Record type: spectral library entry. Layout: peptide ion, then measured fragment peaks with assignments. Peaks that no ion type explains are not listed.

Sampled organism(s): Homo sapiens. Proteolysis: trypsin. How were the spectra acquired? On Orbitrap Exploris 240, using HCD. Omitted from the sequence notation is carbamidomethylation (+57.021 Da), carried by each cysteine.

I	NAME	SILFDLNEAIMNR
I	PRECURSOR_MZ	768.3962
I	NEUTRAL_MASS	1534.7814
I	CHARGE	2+
| Product m/z | Intensity | assignment |
| ----- | ----- | ----- |
| 173.129 | 86 | a2 |
| 175.119 | 29 | y1 |
| 183.113 | 11 | b2-H2O |
| 200.140 | 10 | internal LN-CO |
| 201.123 | 100 | b2 |
| 228.134 | 8 | internal LN |
| 229.118 | 10 | internal DL |
| 233.165 | 20 | internal LF-CO |
| 244.093 | 10 | internal NE |
| 261.161 | 22 | internal LF |
| 314.209 | 22 | b3 |
| 357.177 | 8 | internal LNE |
| 376.186 | 29 | internal LFD |
| 420.206 | 18 | y3 |
| 533.289 | 13 | y4 |
| 847.411 | 42 | y7 |
| 960.492 | 45 | y8 |
| 1075.520 | 77 | y9 |
| 1222.594 | 62 | y10 |
| 1335.673 | 24 | y11 |
Conf.: almost certain

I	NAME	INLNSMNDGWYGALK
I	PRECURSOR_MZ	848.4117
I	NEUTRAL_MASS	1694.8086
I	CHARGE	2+
| Product m/z | Intensity | assignment |
| ----- | ----- | ----- |
| 159.091 | 5 | imm W |
| 200.139 | 28 | a2 |
| 211.109 | 18 | b2-NH3 |
| 228.134 | 100 | b2 |
| 260.198 | 11 | y2 |
| 297.156 | 7 | internal LNS-H2O |
| 315.168 | 7 | internal LNS |
| 341.218 | 16 | b3 |
| 388.255 | 27 | y4 |
| 551.319 | 28 | y5 |
| 737.389 | 6 | y6 |
| 794.417 | 27 | y7 |
| 909.448 | 13 | y8 |
| 1023.496 | 26 | y9 |
| 1154.526 | 12 | y10 |
| 1241.575 | 23 | y11 |
| 1338.568 | 8 | y12-NH3 |
| 1355.621 | 26 | y12 |
| 1468.682 | 8 | y13 |
| 1469.682 | 9 | y13 iso1 |
Conf.: almost certain